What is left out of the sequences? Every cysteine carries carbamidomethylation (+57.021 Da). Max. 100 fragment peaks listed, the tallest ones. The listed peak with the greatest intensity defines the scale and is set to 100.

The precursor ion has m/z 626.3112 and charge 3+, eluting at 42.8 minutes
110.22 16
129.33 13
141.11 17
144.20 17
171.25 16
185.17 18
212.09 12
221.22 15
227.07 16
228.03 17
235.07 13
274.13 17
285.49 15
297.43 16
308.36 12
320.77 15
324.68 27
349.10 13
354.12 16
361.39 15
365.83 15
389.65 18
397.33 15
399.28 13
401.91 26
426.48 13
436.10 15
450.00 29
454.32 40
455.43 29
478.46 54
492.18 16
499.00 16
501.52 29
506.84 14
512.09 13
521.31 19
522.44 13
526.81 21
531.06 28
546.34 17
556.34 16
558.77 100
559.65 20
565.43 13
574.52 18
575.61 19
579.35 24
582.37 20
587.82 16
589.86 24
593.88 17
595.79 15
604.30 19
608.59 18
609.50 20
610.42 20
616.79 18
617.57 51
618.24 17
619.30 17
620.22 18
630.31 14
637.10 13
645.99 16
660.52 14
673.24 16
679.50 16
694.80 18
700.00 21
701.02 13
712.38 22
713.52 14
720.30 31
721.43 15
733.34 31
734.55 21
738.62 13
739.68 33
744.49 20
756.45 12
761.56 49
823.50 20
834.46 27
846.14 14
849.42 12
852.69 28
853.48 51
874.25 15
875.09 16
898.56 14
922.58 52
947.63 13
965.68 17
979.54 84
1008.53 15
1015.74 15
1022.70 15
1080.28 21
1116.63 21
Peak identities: 922.58 [y(8)]; 979.54 [y(9) +G]; 1116.63 [y(10) +H]; 558.77 [y(10)++]; 712.38 [y(13)++ +PPI]; 454.32 [b(4)]; 761.56 [b(7) +PPI]; 898.56 [b(8) +H]; 450.00 [b(8)++]; 478.46 [b(9)++ +G]; 526.81 [b(10)++ +P]; 744.49 [b(7)-NH3]; 110.22 [immonium H]
Likeliest peptide: RAPEPPIHGPEGFEGMR
Match probability: 0.99
Mods: none | Elemental formula: C82H125N25O24S | Monoisotopic mass: 1875.9050 Da | Precursor error: +3.6 ppm | Intensity explained: 25% | Bond coverage: 5 of 16 | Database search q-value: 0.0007 | From protein: Methionine aminopeptidase (map, A0A1S1P462) | Location: 14-30 | Taxon: Methylorubrum extorquens | Measured neutral mass: 1875.912 Da | Stretches of unproven order: R1-E4, P5-I7, E11-R17

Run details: Biological source: Methylorubrum extorquens PA1. The study examines how rare-earth elements such as La3+ regulate methanol dehydrogenases and other proteins in the phyllosphere bacterium Methylobacterium extorquens PA1. Proteomes of bacteria recovered from Arabidopsis thaliana leaves (in planta) were compared with those of bacteria grown on plates, and La3+-regulated proteins were identified in defined media. The sample: strain: PA1; material: bacterial cells; setting: in planta (Arabidopsis thaliana phyllosphere). enzyme=trypsin. The measurements used Orbitrap Fusion as the mass spectrometer and HCD for fragmentation. MS2 resolution: low (0.5 m/z tolerance).